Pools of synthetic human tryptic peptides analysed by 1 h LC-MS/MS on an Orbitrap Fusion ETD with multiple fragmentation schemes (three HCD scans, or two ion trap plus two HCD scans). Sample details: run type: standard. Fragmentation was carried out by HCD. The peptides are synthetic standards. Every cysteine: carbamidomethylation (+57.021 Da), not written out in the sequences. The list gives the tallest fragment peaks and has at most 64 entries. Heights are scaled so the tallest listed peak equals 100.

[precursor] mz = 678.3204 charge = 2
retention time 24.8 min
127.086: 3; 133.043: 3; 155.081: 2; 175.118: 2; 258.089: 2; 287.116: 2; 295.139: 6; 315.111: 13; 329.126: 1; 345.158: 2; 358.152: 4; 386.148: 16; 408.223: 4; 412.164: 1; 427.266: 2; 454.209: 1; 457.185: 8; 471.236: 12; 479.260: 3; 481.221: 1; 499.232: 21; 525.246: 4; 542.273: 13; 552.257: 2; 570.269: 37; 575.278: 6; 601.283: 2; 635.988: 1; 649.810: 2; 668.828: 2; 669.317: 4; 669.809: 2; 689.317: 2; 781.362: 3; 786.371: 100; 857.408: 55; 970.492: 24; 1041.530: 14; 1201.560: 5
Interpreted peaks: y1 +R 175.12, y5 575.28, y6 +N 689.32, y7 +P 786.37, y8 +A 857.41, y9 +L 970.49, y10 +A 1041.53, y11 +C 1201.56, y11^2 601.28, y12^2 +P 649.81, b2 +GP 155.08, b3 +C 315.11, b4 +A 386.15, b5 +L 499.23, b6 +A 570.27, b8 +PN 781.36, b5-18 481.22, b6-18 552.26, a2 127.09, a3 287.12, a4 358.15, a5 471.24, a6 542.27, parent-18^2 669.32, parent-17^2 669.81, internal-PC 258.09, internal-PCA 329.13, internal-CAL 345.16, immonium C(cam) 133.04
Match: GPCALAPNPSSER (confident)
Formula: C55H90N18O20S
Calculated monoisotopic mass: 1354.6299 Da
Precursor mass error: -2.7 ppm
Share of listed intensity explained: 92%
Neutral mass: 1354.626 Da